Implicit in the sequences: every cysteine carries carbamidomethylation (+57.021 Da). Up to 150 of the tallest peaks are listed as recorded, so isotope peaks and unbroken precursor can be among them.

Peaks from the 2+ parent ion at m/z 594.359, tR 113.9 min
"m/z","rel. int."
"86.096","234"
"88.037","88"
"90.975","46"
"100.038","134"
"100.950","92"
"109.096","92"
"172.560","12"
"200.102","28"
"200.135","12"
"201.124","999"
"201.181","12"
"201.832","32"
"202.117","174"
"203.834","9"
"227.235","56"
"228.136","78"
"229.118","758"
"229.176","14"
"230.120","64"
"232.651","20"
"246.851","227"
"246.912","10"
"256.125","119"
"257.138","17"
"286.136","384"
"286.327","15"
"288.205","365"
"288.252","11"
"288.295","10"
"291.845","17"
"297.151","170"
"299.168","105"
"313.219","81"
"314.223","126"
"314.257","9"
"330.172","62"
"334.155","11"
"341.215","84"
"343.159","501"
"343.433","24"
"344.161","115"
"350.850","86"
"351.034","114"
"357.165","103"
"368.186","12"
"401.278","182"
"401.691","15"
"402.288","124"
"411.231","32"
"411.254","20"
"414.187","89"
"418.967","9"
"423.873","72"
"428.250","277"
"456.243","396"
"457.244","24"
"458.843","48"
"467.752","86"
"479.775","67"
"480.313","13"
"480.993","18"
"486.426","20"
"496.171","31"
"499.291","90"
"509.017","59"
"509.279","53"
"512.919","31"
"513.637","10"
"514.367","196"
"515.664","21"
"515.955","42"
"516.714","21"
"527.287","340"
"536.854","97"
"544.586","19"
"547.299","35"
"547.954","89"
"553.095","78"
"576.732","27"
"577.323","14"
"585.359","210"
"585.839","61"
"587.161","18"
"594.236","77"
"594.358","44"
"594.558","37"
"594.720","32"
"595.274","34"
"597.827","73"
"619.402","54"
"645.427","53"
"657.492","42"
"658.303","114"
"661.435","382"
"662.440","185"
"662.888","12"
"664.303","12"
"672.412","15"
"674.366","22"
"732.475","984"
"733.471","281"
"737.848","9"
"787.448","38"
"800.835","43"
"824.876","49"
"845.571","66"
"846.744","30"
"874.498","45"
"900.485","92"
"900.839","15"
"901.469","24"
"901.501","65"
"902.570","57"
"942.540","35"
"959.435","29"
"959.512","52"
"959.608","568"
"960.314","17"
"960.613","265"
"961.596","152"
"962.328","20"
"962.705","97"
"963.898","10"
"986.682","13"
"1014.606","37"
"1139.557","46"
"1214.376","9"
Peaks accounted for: 86.096 = imm. L/I | 201.124 = a2 | 229.118 = b2 | 230.120 = b2 iso1 | 286.136 = b3 | 288.205 = y2 | 341.215 = int LGGI | 343.159 = b4 | 344.161 = b4 iso1 | 428.250 = a5 | 456.243 = b5 | 457.244 = b5 iso1 | 480.313 = y9(2+) | 509.279 = b6-H2O | 514.367 = y4 | 527.287 = b6 | 536.854 = y10(2+) | 585.359 = prec-H2O(2+) | 585.839 = prec-NH3(2+) | 594.358 = prec(2+) | 661.435 = y5 | 662.440 = y5 iso1 | 732.475 = y6 | 787.448 = b8 | 845.571 = y7 | 902.570 = y8 | 959.608 = y9 | 960.613 = y9 iso1
Matches:
1. DLGGIAFLILR | 0.99
Modifications: none; Molecular formula: C56H94N14O14; Intensity explained: 59%; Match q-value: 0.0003; Residues the ladder does not order: L10-R11

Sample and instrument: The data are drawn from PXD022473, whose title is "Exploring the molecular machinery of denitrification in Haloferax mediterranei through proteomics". Organism: Haloferax mediterranei ATCC 33500. Digestion: trypsin. The experiment used CID for fragmentation.